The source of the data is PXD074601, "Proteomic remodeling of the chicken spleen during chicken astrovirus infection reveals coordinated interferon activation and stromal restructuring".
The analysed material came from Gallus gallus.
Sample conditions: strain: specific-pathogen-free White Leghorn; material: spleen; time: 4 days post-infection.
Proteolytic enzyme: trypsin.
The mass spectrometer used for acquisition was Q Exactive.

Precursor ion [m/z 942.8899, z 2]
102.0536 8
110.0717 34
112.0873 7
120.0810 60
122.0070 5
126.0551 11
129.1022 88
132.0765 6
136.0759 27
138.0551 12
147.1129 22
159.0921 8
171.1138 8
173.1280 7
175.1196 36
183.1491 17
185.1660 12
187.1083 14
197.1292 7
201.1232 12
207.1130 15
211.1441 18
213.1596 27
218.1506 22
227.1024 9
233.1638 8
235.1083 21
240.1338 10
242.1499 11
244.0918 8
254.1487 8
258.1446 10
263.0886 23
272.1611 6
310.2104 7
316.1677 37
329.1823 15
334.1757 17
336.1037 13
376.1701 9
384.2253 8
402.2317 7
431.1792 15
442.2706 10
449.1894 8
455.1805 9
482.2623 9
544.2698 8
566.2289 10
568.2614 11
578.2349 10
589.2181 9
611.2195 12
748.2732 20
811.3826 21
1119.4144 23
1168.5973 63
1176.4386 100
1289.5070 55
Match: FSVC(+45.99)LLGDQQHC(+45.99)DEAK
Assignment confidence: confident
Modifications: methylthio (MMTS) blocking on C4 and methylthio (MMTS) blocking on C12
Theoretical neutral mass: 1883.7674 Da
Intensity explained: 59%
Backbone bonds with an ion: 9 of 15
Assignments:
y10: 1176.4386
y1-H2O: 129.1022
F immonium: 120.0810
y11: 1289.5070
b3-H2O: 316.1677
H immonium: 110.0717
internal-C(+45.99)L: 263.0886
y9: 1119.4144
y2: 218.1506
y1: 147.1129
b2: 235.1083
y6: 748.2732
b3: 334.1757
y3-H2O: 329.1823
a2: 207.1130
internal-SV: 187.1083
internal-SVC(+45.99): 336.1037
y5: 611.2195
y2-NH3: 201.1232
internal-C(+45.99)LL: 376.1701
internal-SVC(+45.99)L: 449.1894
E immonium: 102.0536
internal-LG: 171.1138
internal-DQ: 244.0918